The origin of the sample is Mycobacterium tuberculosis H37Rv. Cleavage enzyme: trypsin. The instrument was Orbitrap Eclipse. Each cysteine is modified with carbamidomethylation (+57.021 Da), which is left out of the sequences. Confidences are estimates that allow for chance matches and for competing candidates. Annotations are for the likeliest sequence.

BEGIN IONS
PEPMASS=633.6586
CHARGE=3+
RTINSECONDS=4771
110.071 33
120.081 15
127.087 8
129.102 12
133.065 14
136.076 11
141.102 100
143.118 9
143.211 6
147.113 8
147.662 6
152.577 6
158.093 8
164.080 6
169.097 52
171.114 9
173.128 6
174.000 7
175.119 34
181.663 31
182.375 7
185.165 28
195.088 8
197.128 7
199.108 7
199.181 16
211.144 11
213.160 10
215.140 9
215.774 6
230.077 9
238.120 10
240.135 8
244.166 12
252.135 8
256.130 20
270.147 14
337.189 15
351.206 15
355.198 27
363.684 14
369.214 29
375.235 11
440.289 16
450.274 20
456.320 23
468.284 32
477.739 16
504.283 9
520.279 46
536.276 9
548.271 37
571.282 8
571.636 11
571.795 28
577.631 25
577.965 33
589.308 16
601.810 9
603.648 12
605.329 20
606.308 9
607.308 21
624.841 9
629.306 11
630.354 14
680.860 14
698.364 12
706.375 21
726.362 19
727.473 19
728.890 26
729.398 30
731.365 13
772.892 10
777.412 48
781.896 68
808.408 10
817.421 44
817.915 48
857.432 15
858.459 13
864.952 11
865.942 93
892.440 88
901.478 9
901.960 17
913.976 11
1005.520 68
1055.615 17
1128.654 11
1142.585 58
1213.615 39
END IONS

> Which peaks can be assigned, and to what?
H immonium	110.071
F immonium	120.081
a2	141.102
y1-NH3	158.093
b2	169.097
y1	175.119
int APA	240.135
int PAT-H2O	252.135
int PAT	270.147
b4	337.189
y3	375.235
y4	504.283
y10^2	571.795
y16^3	577.631
y16^3 13C	577.965
y5	605.329
y11^2	607.308
y12^2	680.860
y6	706.375
y13^2	731.365
y14-H2O^2	772.892
y7	777.412
y14^2	781.896
y15-H2O^2	808.408
y15^2	817.421
y15^2 13C	817.915
y16-NH3^2	857.432
y16^2	865.942
y8	892.440
y9	1005.520
y10	1142.585
y11	1213.615

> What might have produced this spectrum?
1. PAPATTFAHLDATTELSR [0.99]